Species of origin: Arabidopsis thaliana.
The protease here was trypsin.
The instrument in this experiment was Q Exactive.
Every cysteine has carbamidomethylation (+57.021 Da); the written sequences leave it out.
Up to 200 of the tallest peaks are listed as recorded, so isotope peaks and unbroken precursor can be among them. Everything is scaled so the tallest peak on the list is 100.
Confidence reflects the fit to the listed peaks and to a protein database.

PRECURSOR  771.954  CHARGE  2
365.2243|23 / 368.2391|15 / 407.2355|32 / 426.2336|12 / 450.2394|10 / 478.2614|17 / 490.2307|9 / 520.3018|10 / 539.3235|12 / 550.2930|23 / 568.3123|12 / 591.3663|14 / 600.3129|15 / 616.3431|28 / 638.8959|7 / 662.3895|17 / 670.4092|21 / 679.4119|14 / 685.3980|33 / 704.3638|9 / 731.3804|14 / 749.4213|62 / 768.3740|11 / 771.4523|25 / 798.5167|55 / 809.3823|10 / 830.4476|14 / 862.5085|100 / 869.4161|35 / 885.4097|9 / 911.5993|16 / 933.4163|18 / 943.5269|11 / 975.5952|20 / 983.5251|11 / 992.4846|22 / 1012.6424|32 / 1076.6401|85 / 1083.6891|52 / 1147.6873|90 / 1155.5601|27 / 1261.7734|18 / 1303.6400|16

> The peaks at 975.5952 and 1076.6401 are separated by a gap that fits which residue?
The spacing of 101.0449 matches threonine (T), whose residue mass is 101.0477.

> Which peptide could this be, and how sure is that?
#1 ANPLATILSAAM(+15.99)LLK (secure)

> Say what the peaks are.
y6 = 662.3895 | y7 +S = 749.4213 | y8 +L = 862.5085 | y9 +I = 975.5952 | y10 +T = 1076.6401 | y11 +A = 1147.6873 | y13++ +PL = 679.4119 | b6 = 568.3123 | y9-CH4SO = 911.5993 | y10-CH4SO = 1012.6424 | y13-H2O++ = 670.4092 | b5-NH3 = 450.2394 | b6-H2O = 550.2930

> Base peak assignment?
m/z 862.5085 is assigned as y8, that is, the last 8 residues (LSAAMLLK), charge 1+.